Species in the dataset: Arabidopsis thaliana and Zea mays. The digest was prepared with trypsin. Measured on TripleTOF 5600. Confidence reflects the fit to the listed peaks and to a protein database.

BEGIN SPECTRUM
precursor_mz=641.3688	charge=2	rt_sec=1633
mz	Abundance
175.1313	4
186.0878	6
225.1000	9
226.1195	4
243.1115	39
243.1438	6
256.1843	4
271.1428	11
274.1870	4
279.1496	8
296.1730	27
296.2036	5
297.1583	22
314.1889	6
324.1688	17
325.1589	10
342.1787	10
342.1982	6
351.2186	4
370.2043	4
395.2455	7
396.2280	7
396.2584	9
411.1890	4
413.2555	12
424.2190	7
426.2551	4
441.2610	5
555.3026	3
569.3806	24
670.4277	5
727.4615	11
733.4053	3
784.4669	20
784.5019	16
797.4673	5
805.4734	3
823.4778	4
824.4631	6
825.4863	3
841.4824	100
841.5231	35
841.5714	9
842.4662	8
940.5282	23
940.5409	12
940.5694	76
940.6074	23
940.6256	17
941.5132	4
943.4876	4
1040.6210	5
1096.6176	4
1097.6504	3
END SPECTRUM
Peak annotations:
y2 +VR: 274.1870
y5 +PVV: 569.3806
y6 +T: 670.4277
y7 +G: 727.4615
y8 +G: 784.4669
y9 +G: 841.4824
y10 +V: 940.5694
y12 +GV: 1096.6176
b2 +AN: 186.0878
b3 +G: 243.1115
b4 +V: 342.1787
b5 +V: 441.2610
b7 +GG: 555.3026
y9-H2O: 823.4778
y9-NH3: 824.4631
b3-H2O: 225.1000
b4-H2O: 324.1688
b4-NH3: 325.1589
b5-NH3: 424.2190
a4: 314.1889
a5: 413.2555
int(NGV): 271.1428
int(PVV): 296.2036
int(NGVV): 370.2043
Proposed sequence: ANGVVGGGTPVVVR
Probability correct: 99%
Alternative assignments: -
Mods: none | Formula: C55H96N18O17 | Calculated mass: 1280.7201 Da | Precursor mass error: +2.3 ppm | Bonds covered: 9 of 13 | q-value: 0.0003 | Residues whose order the peaks leave open: A1-N2, P10-V12, V13-R14